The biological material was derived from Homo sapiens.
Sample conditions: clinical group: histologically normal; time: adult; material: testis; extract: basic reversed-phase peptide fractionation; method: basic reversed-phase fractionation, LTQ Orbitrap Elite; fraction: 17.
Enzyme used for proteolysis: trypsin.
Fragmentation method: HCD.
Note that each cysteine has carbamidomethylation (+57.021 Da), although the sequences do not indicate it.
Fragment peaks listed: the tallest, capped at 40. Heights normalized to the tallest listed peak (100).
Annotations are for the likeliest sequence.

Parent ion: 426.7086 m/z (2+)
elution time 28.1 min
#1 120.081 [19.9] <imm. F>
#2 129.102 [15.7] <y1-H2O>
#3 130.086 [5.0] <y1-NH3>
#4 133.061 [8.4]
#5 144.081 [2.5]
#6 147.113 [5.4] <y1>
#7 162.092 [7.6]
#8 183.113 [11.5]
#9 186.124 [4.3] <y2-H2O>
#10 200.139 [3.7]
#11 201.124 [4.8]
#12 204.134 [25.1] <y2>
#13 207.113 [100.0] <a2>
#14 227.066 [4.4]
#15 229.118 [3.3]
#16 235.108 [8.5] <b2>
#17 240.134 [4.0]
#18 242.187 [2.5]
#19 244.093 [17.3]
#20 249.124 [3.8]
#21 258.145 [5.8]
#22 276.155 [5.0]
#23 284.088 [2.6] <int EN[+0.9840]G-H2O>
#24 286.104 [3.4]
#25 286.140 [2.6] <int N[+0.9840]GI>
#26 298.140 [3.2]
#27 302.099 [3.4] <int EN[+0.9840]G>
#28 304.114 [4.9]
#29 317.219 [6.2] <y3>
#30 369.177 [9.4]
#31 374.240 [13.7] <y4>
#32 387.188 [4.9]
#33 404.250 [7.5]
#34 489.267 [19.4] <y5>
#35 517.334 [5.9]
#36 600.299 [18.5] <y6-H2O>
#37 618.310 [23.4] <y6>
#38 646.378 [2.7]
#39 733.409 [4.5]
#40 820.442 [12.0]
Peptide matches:
#1 SFEN[+0.9840]GIGK, 99%
Modified residues: deamidation on N4
Calculated monoisotopic mass: 851.4025 Da
Bond coverage: 6 of 7
Source protein: Carnitine O-palmitoyltransferase 2, mitochondrial (CPT2, P23786)
Residues whose order the peaks leave open: S1-F2